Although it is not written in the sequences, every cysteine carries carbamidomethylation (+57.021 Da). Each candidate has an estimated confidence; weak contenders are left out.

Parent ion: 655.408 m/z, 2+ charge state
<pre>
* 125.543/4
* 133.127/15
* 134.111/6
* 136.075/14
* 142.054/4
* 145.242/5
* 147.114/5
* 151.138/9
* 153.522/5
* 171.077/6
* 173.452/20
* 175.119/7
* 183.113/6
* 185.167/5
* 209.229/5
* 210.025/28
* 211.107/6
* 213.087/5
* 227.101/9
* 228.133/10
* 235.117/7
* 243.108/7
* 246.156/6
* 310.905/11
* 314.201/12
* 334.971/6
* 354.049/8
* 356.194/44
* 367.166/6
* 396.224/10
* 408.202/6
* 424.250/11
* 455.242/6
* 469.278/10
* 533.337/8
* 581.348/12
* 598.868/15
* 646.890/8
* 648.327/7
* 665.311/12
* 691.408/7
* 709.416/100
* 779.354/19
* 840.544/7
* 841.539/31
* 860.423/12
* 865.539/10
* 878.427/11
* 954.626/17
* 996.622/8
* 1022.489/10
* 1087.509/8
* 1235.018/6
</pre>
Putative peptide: LNQLK[+4.0251]PGLQYK[+4.0251] (0.99)
Formula: C60H92[2H]8N16O16
Explained intensity: 54%
Bond coverage: 7 of 10
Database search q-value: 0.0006
From protein: Interleukin enhancer-binding factor 3 (ILF3, Q12906)
Precursor neutral mass: 1308.801 Da
Ion assignments: 709.42 y6, 356.19 b3, 841.54 y7, 954.63 y8, 598.87 y10^2, 133.13 y1-H2O, 136.08 imm Y, 314.20 y2, 424.25 y3-H2O, 228.13 b2, 469.28 b4, 396.22 int PGLQ, 151.14 y1, 533.34 y9-NH3^2, 996.62 b9, 646.89 precursor-NH3^2, 243.11 int NQ, 134.11 y1-NH3, 211.11 b2-NH3

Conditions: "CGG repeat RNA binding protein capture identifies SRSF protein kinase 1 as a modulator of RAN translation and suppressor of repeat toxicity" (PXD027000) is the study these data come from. Source species: Homo sapiens. Recorded for this sample: strain: HEK293T; material: cells; extract: FLAG pull-down of PP7-tagged RNA. Cleaved with trypsin. Precursors were fragmented using HCD; instrument: Orbitrap Fusion.